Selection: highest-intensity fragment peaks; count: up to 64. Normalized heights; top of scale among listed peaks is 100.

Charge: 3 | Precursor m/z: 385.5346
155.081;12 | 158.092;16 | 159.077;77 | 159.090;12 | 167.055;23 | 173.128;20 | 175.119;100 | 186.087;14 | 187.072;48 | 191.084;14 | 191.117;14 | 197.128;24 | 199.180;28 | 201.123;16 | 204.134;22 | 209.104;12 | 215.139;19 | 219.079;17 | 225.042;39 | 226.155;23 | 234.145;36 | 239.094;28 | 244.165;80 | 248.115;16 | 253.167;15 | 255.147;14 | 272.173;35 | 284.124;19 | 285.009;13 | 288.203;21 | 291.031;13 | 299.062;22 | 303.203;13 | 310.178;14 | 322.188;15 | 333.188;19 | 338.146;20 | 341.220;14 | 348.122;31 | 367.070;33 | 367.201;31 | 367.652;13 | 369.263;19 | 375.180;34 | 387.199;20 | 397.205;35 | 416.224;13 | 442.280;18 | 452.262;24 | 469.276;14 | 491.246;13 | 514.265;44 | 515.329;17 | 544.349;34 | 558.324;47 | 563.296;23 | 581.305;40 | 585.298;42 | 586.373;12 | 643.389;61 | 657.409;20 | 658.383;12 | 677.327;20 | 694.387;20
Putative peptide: M[Oxidation]AEILEAHPK
Posterior probability: 0.99
Modified residues: oxidation on M1 | Backbone bonds with an ion: 7 of 9 | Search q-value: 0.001 | Observed mass: 1153.582 Da | Order not fixed by the main ion series: M1-A2, P9-K10
Assigned peaks:
y2: 244.165
y5: 581.305
b4-CH4SO: 397.205
b3: 348.122
y4: 452.262
y2-H2O: 226.155
y5-H2O: 563.296
y6: 694.387
b3-CH4SO: 284.124
b2: 219.079
a2: 191.084
y3 2+: 191.117
b2-CH4SO: 155.081

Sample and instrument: The analysed material came from Nicotiana benthamiana. Protease used: trypsin. Acquired on Q Exactive with HCD.